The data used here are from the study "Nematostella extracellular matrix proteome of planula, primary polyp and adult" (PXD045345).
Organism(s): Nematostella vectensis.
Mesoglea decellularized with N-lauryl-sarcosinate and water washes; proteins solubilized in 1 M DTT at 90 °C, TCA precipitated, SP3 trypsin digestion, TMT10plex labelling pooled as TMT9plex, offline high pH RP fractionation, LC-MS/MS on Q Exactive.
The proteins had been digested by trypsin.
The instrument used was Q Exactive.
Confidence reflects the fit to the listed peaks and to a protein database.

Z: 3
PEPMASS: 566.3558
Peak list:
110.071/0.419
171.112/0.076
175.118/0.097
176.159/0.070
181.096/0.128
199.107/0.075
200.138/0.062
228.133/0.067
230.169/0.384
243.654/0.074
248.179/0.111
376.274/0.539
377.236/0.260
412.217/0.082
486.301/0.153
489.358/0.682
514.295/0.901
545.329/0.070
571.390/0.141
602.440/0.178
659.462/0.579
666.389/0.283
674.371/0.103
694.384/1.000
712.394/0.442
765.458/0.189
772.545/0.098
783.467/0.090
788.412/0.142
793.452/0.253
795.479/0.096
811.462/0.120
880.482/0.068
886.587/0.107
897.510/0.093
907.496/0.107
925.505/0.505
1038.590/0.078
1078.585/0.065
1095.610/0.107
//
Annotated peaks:
376.274: y1
489.358: y2
602.440: y3
659.462: y4
772.545: y5
886.587: y6
377.236: b1
514.295: b2
712.394: b4
811.462: b5
925.505: b6
1038.590: b7
1095.610: b8
694.384: b4-H2O
793.452: b5-H2O
907.496: b6-H2O
1078.585: b8-NH3
486.301: a2
783.467: a5
897.510: a6
171.112: internal LG
181.096: internal PT-H2O
199.107: internal PT
200.138: internal NL-CO
228.133: internal NL
412.217: internal PTVN
110.071: immonium H
230.169: cleaved tag
Hits:
* [TMT6plex]-FHPTVNLGILK[TMT6plex]: 99%
Mods: a TMT 6/10/11-plex tag on the N-terminus and a TMT 6/10/11-plex tag on K11; Formula: C75[13C]8H135N17[15N]2O18; Share of listed intensity explained: 84%; Cleavages seen: 9 of 10; Protein's organism: Nematostella vectensis; Precursor neutral mass: 1696.046 Da